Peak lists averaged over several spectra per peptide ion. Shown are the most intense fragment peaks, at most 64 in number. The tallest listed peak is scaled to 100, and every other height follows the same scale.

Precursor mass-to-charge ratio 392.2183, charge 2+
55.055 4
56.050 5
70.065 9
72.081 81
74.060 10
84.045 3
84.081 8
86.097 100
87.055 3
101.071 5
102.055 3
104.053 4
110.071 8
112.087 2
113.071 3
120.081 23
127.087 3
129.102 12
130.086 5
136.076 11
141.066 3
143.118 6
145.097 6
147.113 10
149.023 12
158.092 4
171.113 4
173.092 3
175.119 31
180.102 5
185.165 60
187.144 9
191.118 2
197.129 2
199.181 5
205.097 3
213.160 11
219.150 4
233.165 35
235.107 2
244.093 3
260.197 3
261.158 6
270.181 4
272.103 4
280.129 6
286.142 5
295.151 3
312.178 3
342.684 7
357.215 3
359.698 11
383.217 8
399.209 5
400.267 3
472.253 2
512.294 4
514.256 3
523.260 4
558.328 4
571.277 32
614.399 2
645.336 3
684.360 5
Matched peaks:
72.081  imm. V
86.097  imm. L/I
104.053  imm. M
110.071  imm. H
112.087  imm. R-NH3
143.118  LG-CO internal
158.092  y1-NH3
171.113  LG internal
175.119  y1
185.165  a2
213.160  b2
270.181  b3
286.142  y5++
295.151  y2-NH3
312.178  y2
342.684  y6++
383.217  y3
514.256  y4
571.277  y5
684.360  y6
Peptide candidates:
- VLGMAHR, probability 0.99
Modified residues: none | Theoretical neutral mass: 782.4221 Da | Explained intensity: 58% | Backbone bonds with an ion: 6 of 6 | Taxon: Escherichia coli | Order taken from the database: none

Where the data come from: The analysed material came from Escherichia coli. The technique used to fragment the peptides was HCD.